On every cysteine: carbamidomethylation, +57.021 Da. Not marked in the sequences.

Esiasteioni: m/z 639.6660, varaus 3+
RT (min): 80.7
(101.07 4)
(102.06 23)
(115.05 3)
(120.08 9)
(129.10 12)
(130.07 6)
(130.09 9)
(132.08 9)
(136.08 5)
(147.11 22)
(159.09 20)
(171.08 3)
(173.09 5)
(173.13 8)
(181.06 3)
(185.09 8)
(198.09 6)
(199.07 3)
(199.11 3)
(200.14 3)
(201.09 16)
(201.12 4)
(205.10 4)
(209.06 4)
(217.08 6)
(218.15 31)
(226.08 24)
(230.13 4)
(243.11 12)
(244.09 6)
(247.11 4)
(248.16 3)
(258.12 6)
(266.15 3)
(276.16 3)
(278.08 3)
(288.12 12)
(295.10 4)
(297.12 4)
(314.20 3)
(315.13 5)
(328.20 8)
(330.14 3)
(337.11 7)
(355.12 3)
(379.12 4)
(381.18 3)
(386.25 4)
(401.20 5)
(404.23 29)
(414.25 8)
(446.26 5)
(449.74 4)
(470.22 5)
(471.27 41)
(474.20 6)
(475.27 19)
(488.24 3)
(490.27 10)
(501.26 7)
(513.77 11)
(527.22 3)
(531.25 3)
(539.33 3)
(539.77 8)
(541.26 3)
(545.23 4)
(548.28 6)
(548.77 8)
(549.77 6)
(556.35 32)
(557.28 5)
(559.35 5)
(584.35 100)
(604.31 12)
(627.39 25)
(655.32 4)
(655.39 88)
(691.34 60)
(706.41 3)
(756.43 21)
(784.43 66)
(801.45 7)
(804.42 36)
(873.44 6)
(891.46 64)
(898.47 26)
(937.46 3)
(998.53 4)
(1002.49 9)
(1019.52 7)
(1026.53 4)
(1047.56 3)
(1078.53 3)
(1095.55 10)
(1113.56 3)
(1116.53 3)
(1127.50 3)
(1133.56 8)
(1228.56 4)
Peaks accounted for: 147.11 is y1 +K | 218.15 is y2 +A | 404.23 is y3 +W | 475.27 is y4 +A | 604.31 is y5 +E | 691.34 is y6 +S | 804.42 is y7 +L | 891.46 is y8 +S | 1019.52 is y9 +Q | 1133.56 is y10 +N | 414.25 is b4 | 471.27 is b5 +G | 584.35 is b6 +L | 655.39 is b7 +A | 328.20 is b7++ | 784.43 is b8 +E | 898.47 is b9 +N | 449.74 is b9++ | 1026.53 is b10 +Q | 513.77 is b10++ | 1113.56 is b11 +S | 557.28 is b11++ | 129.10 is y1-H2O | 130.09 is y1-NH3 | 200.14 is y2-H2O | 201.12 is y2-NH3 | 873.44 is y8-H2O | 1002.49 is y9-NH3 | 501.26 is y9-H2O++ | 1116.53 is y10-NH3 | 120.08 is b2-NH3++ | 1095.55 is b11-H2O | 548.28 is b11-H2O++ | 548.77 is b11-NH3++ | 386.25 is a4 | 556.35 is a6 | 627.39 is a7 | 756.43 is a8 | 998.53 is a10 | 173.09 is internal AE-CO | 199.07 is internal SE-H2O | 201.09 is internal AE | 217.08 is internal SE | 226.08 is internal EN-H2O | 230.13 is internal AW-CO | 243.11 is internal NQ | 244.09 is internal EN | 258.12 is internal AW | 288.12 is internal SEA | 297.12 is internal AEN-H2O | 315.13 is internal AEN | 330.14 is internal NQS | 401.20 is internal LSEA | 474.20 is internal SEAW | 101.07 is Imm-Q | 102.06 is Imm-E | 159.09 is Imm-W
Interpretation: RVSAGLAENQSLSEAWAK
ID confidence: 99%
Alternative assignments: none
PTMs: none
Chemical formula: C82H133N25O28
Mass error: +0.5 ppm
Matched intensity: 84%
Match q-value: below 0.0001
Protein: Photosystem II CP47 reaction center protein (psbB, P56777)

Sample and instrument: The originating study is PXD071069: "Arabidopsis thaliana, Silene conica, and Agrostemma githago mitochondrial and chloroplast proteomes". The study asks how loss of mitochondrial tRNA and ribosomal protein genes has reshaped the mitochondrial translation machinery, by comparing proteomes of purified mitochondria, purified chloroplasts and total leaf tissue across flowering plants with different mitochondrial gene content. Two biological replicates were taken per species and sample type. This subset holds the Arabidopsis thaliana purified chloroplast replicates. Conditions of this sample: organism: Arabidopsis thaliana; strain: Col-0; material: purified chloroplasts from rosette leaves; time: about 9 weeks after sowing; medium: potting mix, short day (10 h light); extract: PreOmics iST lysis, S-trap tryptic digest. Enzymatic digestion was performed using trypsin. The peptide ions were fragmented by HCD; the mass spectrometer was Q Exactive HF.